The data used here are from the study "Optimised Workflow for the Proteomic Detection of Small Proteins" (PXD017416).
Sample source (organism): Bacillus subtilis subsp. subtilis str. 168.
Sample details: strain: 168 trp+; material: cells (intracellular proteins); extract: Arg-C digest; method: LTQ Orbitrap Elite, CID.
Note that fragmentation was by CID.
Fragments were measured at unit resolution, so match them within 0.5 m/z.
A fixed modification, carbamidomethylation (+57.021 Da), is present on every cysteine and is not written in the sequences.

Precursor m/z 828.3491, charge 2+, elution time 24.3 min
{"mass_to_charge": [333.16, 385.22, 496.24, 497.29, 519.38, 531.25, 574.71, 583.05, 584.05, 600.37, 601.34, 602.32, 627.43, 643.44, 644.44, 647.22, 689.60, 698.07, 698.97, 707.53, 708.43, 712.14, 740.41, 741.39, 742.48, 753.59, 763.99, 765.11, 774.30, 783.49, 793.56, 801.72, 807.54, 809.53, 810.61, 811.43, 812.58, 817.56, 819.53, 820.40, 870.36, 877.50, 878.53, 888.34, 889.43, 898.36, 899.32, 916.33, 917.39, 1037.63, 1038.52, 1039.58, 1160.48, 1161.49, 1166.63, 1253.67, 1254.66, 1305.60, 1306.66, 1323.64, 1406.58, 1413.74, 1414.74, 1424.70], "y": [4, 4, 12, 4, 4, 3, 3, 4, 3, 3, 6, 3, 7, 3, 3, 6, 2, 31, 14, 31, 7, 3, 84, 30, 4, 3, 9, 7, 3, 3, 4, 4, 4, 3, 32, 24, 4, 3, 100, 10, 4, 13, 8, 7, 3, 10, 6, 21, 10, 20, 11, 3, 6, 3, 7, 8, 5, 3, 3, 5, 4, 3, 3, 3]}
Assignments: 333.16 y3+, 496.24 y4+, 643.44 y5+, 740.41 y6+, 877.50 y7+, 1037.63 y8+, 519.38 y8++, 1166.63 y9+, 1253.67 y10+, 627.43 y10++, 1413.74 y11+, 707.53 y11++, 763.99 y12++, 916.33 b7+, 1160.48 b9+, 1323.64 b10+, 1424.70 b11+, 385.22 b3-H2O+, 601.34 b5-H2O+, 898.36 b7-H2O+, 1305.60 b10-H2O+, 1406.58 b11-H2O+, 819.53 parent-H2O++, 497.29 y4+ M+1, 602.32 b5-H2O+ M+1, 741.39 y6+ M+1, 878.53 y7+ M+1, 899.32 b7-H2O+ M+1, 917.39 b7+ M+1, 1038.52 y8+ M+1, 1161.49 b9+ M+1, 1254.66 y10+ M+1, 1414.74 y11+ M+1
Assignment: EICSECHPFYTGR
Posterior probability: 0.99
Theoretical neutral mass: 1654.6868 Da | Protein: Large ribosomal subunit protein bL31 (rpmE, Q03223) | Position in protein: 34-46 | Taxon: Bacillus subtilis | Specificity: one end was not made by the enzyme | Residues the ladder does not order: G12-R13